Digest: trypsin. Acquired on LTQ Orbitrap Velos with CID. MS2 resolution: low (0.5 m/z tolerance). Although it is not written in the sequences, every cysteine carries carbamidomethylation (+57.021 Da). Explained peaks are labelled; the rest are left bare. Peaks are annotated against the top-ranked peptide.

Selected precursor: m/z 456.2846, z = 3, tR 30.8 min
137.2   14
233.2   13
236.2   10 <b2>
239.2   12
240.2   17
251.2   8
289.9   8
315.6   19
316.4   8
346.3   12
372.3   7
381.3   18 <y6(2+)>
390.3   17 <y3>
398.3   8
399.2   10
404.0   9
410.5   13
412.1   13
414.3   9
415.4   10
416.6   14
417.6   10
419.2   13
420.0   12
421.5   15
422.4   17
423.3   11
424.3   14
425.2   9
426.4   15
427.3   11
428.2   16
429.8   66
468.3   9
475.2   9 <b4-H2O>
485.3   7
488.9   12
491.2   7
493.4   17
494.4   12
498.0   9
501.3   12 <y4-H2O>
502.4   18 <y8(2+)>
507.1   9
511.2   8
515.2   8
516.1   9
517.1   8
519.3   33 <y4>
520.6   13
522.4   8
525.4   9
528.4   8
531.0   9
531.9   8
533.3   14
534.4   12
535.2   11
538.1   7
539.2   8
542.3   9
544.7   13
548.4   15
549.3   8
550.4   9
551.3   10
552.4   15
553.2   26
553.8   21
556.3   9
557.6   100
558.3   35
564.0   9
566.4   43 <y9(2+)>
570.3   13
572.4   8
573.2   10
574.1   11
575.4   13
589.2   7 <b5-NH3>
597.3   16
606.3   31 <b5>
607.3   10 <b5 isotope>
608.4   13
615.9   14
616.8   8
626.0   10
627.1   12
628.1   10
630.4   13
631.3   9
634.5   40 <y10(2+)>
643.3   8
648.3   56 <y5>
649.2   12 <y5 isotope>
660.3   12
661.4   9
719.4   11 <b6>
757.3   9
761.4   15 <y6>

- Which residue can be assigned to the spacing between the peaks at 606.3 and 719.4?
  Gap of 113.1 observed, consistent with residue mass 113.1 for leucine or isoleucine (L/I).

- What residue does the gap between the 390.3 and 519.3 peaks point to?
  gap=129.0; residue=glutamate (E); residue mass=129.0

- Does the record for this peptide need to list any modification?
  Yes, the peptide carries a heavy SILAC label on K2, a heavy SILAC label on K10 and a heavy SILAC label on K11.

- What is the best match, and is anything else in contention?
  VK(+8.01)QELLEEVK(+8.01)K(+8.01)
Probability correct: 0.99

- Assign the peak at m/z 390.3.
  Assignment for m/z 390.3: y3, i.e. the last 3 residues (VKK), charge 1+.